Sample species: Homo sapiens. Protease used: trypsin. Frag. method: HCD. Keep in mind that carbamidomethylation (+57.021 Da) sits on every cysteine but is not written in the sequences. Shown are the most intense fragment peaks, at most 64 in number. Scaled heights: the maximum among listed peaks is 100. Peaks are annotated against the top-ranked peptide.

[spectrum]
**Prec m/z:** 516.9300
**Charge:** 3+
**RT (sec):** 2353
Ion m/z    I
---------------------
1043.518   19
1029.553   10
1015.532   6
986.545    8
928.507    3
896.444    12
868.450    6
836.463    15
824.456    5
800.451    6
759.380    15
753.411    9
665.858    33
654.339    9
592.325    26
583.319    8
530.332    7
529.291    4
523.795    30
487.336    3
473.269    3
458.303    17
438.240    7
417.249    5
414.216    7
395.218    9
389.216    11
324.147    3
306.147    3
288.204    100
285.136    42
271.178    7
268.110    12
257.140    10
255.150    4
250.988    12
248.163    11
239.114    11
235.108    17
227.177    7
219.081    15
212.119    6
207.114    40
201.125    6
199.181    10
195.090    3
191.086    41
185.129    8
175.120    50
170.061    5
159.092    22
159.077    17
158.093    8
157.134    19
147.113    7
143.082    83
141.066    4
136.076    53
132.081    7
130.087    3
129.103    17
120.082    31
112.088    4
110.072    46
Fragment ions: y1 175.120 | y2 288.204 | y3 417.249 | y4 530.332 | y7^2 473.269 | y8^2 523.795 | y9^2 592.325 | y9^3 395.218 | y10^2 665.858 | b2 219.081 | y1-17 158.093 | y2-17 271.178 | y6-17 800.451 | y7-17 928.507 | y8-17 1029.553 | y9-18^2 583.319 | a2 191.086 | int HT 239.114 | int FH-28 257.140 | int FH 285.136 | int QMRI 529.291 | H immonium 110.072 | R-17 immonium 112.088 | F immonium 120.082
Top hit: SMFHTQMRIELR
Certainty: very strong, 99%
Calculated monoisotopic mass: 1547.7701 Da
Mass error: -1.2 ppm
Protein's organism: Homo sapiens
Residues whose order the peaks leave open: S1-M2, Q6-R8